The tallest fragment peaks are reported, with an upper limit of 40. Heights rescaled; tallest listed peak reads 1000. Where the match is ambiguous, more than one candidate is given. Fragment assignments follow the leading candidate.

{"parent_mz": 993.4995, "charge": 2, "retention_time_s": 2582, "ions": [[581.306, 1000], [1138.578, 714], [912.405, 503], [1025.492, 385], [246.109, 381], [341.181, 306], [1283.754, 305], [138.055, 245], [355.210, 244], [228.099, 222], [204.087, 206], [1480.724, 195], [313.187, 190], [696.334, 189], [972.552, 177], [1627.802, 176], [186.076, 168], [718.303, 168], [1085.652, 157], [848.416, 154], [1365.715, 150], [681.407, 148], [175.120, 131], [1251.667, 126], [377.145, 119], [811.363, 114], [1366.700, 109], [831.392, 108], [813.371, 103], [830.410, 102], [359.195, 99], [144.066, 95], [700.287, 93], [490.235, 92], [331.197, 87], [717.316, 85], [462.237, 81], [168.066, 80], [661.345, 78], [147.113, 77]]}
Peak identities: -
Peptide candidates: unknown
Precursor neutral mass: 1984.984 Da

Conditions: Cleavage enzyme: trypsin. These spectra were measured on Q Exactive HF.